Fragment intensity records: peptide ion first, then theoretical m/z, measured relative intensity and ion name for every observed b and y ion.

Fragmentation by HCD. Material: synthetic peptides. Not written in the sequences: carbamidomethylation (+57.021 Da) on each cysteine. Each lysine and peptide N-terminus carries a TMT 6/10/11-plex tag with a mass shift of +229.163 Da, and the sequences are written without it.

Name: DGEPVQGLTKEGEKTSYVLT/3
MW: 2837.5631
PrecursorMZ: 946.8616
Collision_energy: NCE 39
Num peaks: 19
120.066 2 y1
233.150 4 y2
345.197 58 b1
402.219 26 b2
531.261 100 b3
628.314 21 b4
727.382 21 b5
742.430 6 b10++
806.951 6 b11++
855.441 13 b6
899.983 6 b13++
907.519 9 y12++
912.462 13 b7
1025.547 6 b8
1040.619 2 y7
1126.594 4 b9
1154.662 4 y17++
1226.683 4 y9
1355.726 2 y10

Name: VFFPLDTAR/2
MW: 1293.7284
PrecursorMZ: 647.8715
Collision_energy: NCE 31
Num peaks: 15
175.119 32 y1
246.156 4 y2
329.239 51 b1
347.204 100 y3
462.231 4 y4
476.307 40 b2
623.375 77 b3
672.367 36 y6
720.428 2 b4
819.436 25 y7
833.512 16 b5
948.539 90 b6
966.504 76 y8
1049.587 9 b7
1120.624 13 b8

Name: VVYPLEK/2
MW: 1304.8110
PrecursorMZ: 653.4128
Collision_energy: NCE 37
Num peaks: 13
329.239 100 b1
358.231 3 y4++
376.276 43 y1
428.307 83 b2
505.318 20 y2
591.370 42 b3
618.402 7 y3
688.423 1 b4
715.455 65 y4
801.507 3 b5
878.518 16 y5
930.550 2 b6
977.587 6 y6

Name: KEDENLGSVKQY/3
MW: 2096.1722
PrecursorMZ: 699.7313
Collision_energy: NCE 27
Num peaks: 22
358.739 11 b2++
416.252 100 b3++
480.774 28 b4++
512.305 3 y7++
537.795 66 b5++
594.337 99 b6++
622.848 47 b7++
666.364 40 b8++
667.398 45 y3
715.898 34 b9++
766.466 18 y4
831.498 5 b3
853.498 22 y5
894.527 15 b10++
910.520 79 y6
1023.604 15 y7
1074.583 9 b5
1137.646 15 y8
1187.667 4 b6
1266.689 37 y9
1331.721 4 b8
1381.716 5 y10

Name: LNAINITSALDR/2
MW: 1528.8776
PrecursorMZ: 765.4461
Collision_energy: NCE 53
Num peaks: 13
175.119 100 y1
290.146 7 y2
343.254 41 b1
403.230 3 y3
457.297 58 b2
474.267 3 y4
528.334 50 b3
561.299 3 y5
641.418 17 b4
662.347 2 y6
755.461 20 b5
868.545 1 b6
889.474 1 y8

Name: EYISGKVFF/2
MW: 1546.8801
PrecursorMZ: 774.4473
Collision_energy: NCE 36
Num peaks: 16
166.086 3 y1
313.155 4 y2
359.213 94 b1
522.276 93 b2
568.839 100 b6++
618.374 79 b7++
635.360 61 b3
691.908 61 b8++
722.392 35 b4
769.481 12 y4
779.414 19 b5
826.502 32 y5
913.534 76 y6
1026.619 33 y7
1136.672 3 b6
1189.682 45 y8

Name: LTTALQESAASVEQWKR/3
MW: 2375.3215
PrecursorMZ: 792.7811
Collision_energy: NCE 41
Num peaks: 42
175.119 28 y1
266.692 1 y2++
343.254 41 b1
359.732 3 y3++
423.761 16 y4++
444.302 22 b2
488.282 4 y5++
532.377 5 y2
537.817 4 y6++
545.350 38 b3
581.333 5 y7++
616.387 100 b4
616.851 5 y8++
652.370 5 y9++
695.886 13 y10++
718.456 7 y3
729.471 58 b5
760.407 6 y11++
824.436 7 y12++
846.515 14 y4
857.529 23 b6
880.978 6 y13++
916.497 6 y14++
967.021 4 y15++
975.557 11 y5
986.572 12 b7
1017.544 6 y16++
1073.604 7 b8
1074.626 11 y6
1101.612 8 b16++
1144.641 9 b9
1161.658 15 y7
1215.678 8 b10
1232.695 14 y8
1302.710 2 b11
1303.732 11 y9
1390.764 16 y10
1519.807 9 y11
1530.821 1 b13
1647.865 6 y12
1760.949 2 y13
1831.986 1 y14

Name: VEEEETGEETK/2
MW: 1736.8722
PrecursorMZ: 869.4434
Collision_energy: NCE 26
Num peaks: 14
329.239 100 b1
376.276 54 y1
458.281 63 b2
477.323 85 y2
587.324 54 b3
606.366 58 y3
716.366 67 b4
792.430 61 y5
845.409 80 b5
893.478 83 y6
1022.520 28 y7
1132.521 33 b8
1151.563 31 y8
1261.563 25 b9

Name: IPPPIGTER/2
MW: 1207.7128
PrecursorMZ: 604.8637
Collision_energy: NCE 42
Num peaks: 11
175.119 55 y1
304.162 5 y2
336.687 15 y6++
343.254 100 b1
385.214 35 y7++
433.740 6 y8++
440.307 8 b2
575.315 6 y5
672.367 32 y6
769.420 26 y7
866.473 98 y8

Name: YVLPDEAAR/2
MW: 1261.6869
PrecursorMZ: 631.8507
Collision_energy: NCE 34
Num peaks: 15
175.119 44 y1
246.156 4 y2
317.193 31 y3
393.234 46 b1
446.236 100 y4
492.302 49 b2
561.263 2 y5
605.386 81 b3
658.315 32 y6
771.400 25 y7
817.466 60 b5
870.468 33 y8
946.508 24 b6
1017.545 14 b7
1088.583 11 b8

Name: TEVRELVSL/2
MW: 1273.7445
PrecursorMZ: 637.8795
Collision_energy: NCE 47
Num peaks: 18
132.102 25 y1
219.134 30 y2
331.218 29 b1
358.219 34 b4++
358.719 15 y6++
422.740 24 b5++
460.260 100 b2
479.282 13 b6++
528.816 5 b7++
559.329 46 b3
560.329 15 y5
572.332 3 b8++
715.430 2 b4
716.430 5 y6
815.499 17 y7
844.473 2 b5
944.541 3 y8
957.557 2 b6